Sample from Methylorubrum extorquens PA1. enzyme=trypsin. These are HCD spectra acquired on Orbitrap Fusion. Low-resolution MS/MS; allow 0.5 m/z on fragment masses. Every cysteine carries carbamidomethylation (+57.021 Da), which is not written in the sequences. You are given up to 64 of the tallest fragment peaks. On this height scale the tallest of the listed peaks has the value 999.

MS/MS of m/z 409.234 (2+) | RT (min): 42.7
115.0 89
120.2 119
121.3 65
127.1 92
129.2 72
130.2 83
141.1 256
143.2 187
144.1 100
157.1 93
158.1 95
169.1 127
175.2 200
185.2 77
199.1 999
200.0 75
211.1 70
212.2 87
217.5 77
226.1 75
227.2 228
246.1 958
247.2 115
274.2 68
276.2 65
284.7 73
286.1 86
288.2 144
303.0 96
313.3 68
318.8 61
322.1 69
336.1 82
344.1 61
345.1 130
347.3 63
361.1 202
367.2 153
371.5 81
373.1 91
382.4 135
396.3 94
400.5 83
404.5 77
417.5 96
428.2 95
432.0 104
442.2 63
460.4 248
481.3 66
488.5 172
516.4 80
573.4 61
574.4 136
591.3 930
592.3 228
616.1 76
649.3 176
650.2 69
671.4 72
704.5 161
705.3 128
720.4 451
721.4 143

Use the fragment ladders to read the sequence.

The precursor m/z of 409.234 at charge 2+ translates to a neutral mass of 816.453 Da.

The y ladder begins at 19.018 (water plus a proton) and is read from the C-terminus:
y1 175.2: +156.2 = R
y2 246.1: +70.9 = A
y3 361.1: +115.0 = D
y5 591.3: +230.2 = possibly D + D, or E + T, or M + V (order not shown)
y6 704.5: +113.2 = L/I
MH+ minus the last y ion: 113.0 = L/I

These steps get as far as LL{230.2}DAR, leaving the gaps open. L is written for L/I.

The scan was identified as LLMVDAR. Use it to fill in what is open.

230.2 = MV (calculated 230.109)
Whole peptide: calculated 816.453 Da, measured 816.453.

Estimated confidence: very high
Assignments:
ion	m/z
y(1)-H2O	157.1
y(1)-NH3	158.1
y(1)	175.2
a(2)	199.1
b(2)	227.2
y(2)	246.1
y(3)-NH3	344.1
y(3)	361.1
prec-H2O++	400.5
y(4)-H2O	442.2
y(5)-H2O	573.4
y(5)	591.3
y(5) M+1	592.3
y(6)	704.5